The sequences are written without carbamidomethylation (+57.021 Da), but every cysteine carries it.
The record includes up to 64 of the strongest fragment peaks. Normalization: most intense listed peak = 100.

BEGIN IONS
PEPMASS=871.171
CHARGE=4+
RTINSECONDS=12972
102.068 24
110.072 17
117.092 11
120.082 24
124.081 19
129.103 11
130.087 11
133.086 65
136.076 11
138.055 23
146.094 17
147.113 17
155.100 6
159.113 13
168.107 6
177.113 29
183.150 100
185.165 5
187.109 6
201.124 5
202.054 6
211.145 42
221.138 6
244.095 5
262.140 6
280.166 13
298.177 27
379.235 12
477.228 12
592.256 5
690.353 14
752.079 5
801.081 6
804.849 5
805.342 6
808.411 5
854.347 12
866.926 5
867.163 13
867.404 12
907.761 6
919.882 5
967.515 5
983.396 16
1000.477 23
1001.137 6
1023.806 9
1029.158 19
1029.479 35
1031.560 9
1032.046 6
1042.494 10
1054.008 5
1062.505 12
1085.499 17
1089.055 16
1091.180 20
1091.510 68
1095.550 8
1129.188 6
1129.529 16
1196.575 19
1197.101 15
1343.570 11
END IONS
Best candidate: PLSVSYDQATSLRILNN(+0.98)GHAFNVEFDDSQDK
Posterior probability: 75%
Alternative assignments: PLSVSYDQATSLRILN(+0.98)NGHAFNVEFDDSQDK, 10%
The fragments leave the site open.
Source protein: Carbonic anhydrase 2 (CA2, P00918)
Location: 46-76
Annotation (first sequence): 110.072 H immonium; 120.082 F immonium; 129.103 y(1)-H2O; 130.087 y(1)-NH3; 136.076 Y immonium; 147.113 y(1); 183.150 a(2); 211.145 b(2); 262.140 y(2); 280.166 b(3)-H2O; 298.177 b(3); 379.235 b(4)-H2O; 477.228 y(4); 592.256 y(5); 804.849 y(14)++; 854.347 y(7); 866.926 parent-NH3++++; 983.396 y(8); 1029.158 y(27)+++; 1062.505 b(10); 1091.180 y(29)+++; 1091.510 y(29)+++ M+1; 1343.570 y(11)

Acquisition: Sample: Homo sapiens. Sample details: method: Q Exactive, LC-MS/MS. The proteins had been digested by trypsin. The data were collected using HCD fragmentation.